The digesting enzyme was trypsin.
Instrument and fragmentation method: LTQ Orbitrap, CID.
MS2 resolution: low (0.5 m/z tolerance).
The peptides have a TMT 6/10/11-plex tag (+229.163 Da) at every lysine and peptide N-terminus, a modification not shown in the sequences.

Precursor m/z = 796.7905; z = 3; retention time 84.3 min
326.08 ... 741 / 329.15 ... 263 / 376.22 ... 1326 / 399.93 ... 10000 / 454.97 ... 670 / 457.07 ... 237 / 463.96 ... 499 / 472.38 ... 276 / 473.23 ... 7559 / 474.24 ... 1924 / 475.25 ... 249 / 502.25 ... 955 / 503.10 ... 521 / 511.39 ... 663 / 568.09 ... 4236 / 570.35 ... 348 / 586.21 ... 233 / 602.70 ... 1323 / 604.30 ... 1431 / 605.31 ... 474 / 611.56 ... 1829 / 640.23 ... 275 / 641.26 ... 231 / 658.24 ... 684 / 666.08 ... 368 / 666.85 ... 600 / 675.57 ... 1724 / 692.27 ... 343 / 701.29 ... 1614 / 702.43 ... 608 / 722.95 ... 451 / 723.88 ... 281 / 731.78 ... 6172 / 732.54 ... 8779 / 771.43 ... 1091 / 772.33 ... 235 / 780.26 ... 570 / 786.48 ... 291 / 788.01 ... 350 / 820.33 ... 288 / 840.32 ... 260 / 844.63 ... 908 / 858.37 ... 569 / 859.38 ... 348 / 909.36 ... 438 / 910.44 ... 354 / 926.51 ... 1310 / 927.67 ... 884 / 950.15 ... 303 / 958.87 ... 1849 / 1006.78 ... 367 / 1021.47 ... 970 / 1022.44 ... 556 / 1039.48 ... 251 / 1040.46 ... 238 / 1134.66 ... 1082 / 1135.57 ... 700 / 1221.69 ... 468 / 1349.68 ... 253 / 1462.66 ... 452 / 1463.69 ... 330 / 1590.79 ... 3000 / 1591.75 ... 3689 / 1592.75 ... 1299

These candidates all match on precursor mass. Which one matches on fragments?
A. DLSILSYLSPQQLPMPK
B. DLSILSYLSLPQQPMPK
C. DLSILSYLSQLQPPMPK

DLSILSYLSQLQPPMPK, option C. Ion matches (b and y): 11 for A, 11 for B and 17 for C.

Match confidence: 0.99
Fragment ions: 376.22 is y1+ | 399.93 is y5++ | 473.23 is y2+ | 474.24 is y2+ isotope | 568.09 is b8++ | 586.21 is y3-H2O+ | 602.70 is b9-H2O++ or b9-NH3++ | 604.30 is y3+ | 605.31 is y3+ isotope | 611.56 is b9++ | 640.23 is b4-H2O+ | 658.24 is b4+ | 675.57 is b10++ or y10-H2O++ | 701.29 is y4+ | 702.43 is y4+ isotope | 722.95 is b11-H2O++ | 731.78 is b11++ | 771.43 is b5+ | 772.33 is b5+ isotope | 844.63 is b13++ | 858.37 is b6+ | 859.38 is b6+ isotope | 909.36 is y6-NH3+ | 926.51 is y6+ | 927.67 is y6+ isotope | 958.87 is b15++ | 1021.47 is b7+ | 1039.48 is y7+ | 1134.66 is b8+ | 1135.57 is b8+ isotope | 1221.69 is b9+ | 1349.68 is b10+ | 1462.66 is b11+ | 1463.69 is b11+ isotope | 1590.79 is b12+ | 1591.75 is b12+ isotope